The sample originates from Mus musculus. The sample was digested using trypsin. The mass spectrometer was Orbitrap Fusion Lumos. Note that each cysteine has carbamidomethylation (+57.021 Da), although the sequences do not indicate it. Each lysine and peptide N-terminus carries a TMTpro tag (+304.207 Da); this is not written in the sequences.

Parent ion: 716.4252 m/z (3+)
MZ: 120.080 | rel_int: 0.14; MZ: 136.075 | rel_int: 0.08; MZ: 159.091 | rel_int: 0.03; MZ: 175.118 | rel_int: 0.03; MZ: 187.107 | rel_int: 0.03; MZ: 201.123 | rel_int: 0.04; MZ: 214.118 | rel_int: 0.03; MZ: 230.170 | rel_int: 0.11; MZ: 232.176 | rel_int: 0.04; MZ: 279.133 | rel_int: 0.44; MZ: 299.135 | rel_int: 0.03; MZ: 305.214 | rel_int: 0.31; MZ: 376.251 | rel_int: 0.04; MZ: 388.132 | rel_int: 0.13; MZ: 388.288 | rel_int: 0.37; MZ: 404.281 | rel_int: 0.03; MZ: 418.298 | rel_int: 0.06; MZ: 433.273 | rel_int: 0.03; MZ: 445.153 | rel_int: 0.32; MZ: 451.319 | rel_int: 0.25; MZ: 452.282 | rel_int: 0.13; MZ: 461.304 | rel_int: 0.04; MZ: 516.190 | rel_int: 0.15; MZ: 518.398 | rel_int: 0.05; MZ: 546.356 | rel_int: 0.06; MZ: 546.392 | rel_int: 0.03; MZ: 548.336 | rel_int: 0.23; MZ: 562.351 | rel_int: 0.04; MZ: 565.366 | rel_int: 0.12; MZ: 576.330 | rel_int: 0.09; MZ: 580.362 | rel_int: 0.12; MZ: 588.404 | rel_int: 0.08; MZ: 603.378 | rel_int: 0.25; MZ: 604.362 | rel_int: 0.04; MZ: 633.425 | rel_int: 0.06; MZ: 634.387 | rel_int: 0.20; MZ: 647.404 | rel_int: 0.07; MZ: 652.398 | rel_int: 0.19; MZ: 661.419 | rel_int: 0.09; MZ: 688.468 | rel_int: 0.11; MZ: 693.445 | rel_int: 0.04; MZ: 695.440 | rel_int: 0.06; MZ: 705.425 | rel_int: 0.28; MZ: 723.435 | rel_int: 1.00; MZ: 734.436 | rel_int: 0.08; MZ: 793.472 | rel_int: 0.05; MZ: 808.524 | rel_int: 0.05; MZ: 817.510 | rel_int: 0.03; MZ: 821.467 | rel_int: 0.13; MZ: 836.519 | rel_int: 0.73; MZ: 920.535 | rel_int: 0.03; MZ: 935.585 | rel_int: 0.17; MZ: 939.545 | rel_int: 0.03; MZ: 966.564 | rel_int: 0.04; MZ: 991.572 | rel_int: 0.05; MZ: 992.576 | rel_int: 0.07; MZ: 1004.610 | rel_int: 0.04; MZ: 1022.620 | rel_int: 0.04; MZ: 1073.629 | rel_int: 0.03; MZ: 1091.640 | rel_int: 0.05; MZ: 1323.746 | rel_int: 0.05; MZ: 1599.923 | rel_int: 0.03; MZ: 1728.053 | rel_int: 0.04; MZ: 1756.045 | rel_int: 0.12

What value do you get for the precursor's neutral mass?
2146.254 Da, which is the difference m/z − 1.00728 multiplied by 3.

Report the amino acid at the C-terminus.
Tyrosine (Y)

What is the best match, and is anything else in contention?
FLSAIVSSVDKIPY
Chance of being right: 0.99

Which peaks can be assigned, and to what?
y2 = 279.13; y5 = 939.55; b1 = 452.28; b2 = 565.37; b3 = 652.40; b4 = 723.44; b5 = 836.52; b6 = 935.59; b7 = 1022.62; b10 = 1323.75; b11 = 1756.05; b3-H2O = 634.39; b4-H2O = 705.43; b7-H2O = 1004.61; b8-H2O = 1091.64; a4 = 695.44; a5 = 808.52; a11 = 1728.05; internal-VS = 187.11; internal-LS = 201.12; internal-KI-CO = 518.40; internal-KI = 546.39; internal-DK = 548.34; internal-VDK = 647.40; internal-DKI = 661.42; internal-SVDK = 734.44; imm F = 120.08; imm Y = 136.08; intact tag = 305.21